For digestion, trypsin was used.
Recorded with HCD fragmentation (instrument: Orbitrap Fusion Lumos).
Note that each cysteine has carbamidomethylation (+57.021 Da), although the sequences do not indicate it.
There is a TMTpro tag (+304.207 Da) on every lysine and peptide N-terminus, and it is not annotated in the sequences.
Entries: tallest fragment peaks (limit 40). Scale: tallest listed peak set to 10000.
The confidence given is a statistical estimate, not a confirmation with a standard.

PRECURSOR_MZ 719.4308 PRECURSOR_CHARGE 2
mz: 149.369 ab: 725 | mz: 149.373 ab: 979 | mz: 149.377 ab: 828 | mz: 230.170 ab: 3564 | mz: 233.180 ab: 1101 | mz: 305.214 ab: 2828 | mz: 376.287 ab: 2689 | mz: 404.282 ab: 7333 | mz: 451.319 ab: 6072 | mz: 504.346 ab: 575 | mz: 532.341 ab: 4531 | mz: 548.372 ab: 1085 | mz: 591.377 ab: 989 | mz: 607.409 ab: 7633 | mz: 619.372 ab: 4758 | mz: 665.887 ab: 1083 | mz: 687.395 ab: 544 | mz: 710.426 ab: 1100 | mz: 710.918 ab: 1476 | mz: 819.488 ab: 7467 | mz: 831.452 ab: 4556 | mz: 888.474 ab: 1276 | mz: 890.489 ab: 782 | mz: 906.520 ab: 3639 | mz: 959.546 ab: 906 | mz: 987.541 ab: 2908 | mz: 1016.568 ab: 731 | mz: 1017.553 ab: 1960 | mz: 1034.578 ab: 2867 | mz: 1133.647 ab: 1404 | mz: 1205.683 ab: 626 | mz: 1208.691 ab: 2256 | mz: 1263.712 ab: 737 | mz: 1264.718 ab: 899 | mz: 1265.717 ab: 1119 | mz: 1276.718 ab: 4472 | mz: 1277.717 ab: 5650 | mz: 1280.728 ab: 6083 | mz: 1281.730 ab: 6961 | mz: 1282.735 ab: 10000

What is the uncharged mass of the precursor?
It comes to 1436.847 Da, via (m/z − 1.00728) × 2.

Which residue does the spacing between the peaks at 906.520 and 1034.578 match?
The interval measures 128.058 and matches glutamine (Q), residue mass 128.059.

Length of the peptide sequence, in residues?
Number of residues: 8.

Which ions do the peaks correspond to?
y1+ = 451.319; y3+ = 607.409; y5+ = 819.488; y6+ = 906.520; y7+ = 1034.578; b1+ = 404.282; b2+ = 532.341; b3+ = 619.372; b5+ = 831.452; b6+ = 888.474; b7+ = 987.541; y7-H2O+ = 1016.568; y7-NH3+ = 1017.553; a1+ = 376.287; a2+ = 504.346; a3+ = 591.377; a7+ = 959.546; precursor-H2O++ = 710.426; precursor-NH3++ = 710.918; tag ion = 305.214

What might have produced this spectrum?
{"VQSPDGVK": "near certain"}

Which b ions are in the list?
b1, b2, b3, b5, b6 and b7.

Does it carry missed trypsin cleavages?
No.